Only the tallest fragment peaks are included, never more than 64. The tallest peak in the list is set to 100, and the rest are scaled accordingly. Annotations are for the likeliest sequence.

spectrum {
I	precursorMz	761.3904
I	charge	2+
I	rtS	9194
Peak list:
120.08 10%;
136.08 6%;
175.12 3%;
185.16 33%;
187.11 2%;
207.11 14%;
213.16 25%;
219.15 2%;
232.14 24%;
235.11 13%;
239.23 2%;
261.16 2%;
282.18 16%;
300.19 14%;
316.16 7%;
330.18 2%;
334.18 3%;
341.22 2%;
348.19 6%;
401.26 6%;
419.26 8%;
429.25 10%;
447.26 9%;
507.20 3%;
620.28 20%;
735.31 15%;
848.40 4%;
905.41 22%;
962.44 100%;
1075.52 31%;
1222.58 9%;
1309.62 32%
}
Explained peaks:
- 175.12: y1 +R
- 232.14: y2 +G
- 507.20: y4 +C(cam)D
- 620.28: y5 +L
- 735.31: y6 +D
- 848.40: y7 +I
- 905.41: y8 +G
- 962.44: y9 +G
- 1075.52: y10 +L
- 1222.58: y11 +F
- 1309.62: y12 +S
- 213.16: b2 +IV
- 300.19: b3 +S
- 447.26: b4 +F
- 282.18: b3-H2O
- 429.25: b4-H2O
- 185.16: a2
- 419.26: a4
- 187.11: int VS
- 207.11: int SF-CO
- 235.11: int SF
- 261.16: int FL
- 316.16: int VSF-H2O
- 330.18: int SFL-H2O
- 334.18: int VSF
- 341.22: int LGGI
- 348.19: int SFL
- 120.08: immonium F
Possible peptides:
#1 IVSFLGGIDLC(cam)DGR, low, 50%
#2 LVSFLGGIDLC(cam)DGR, low, 45%
The sequence fits with Ile and with Leu.
Measured neutral mass: 1520.766 Da

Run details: Protease: trypsin. Note that the instrument was Q Exactive.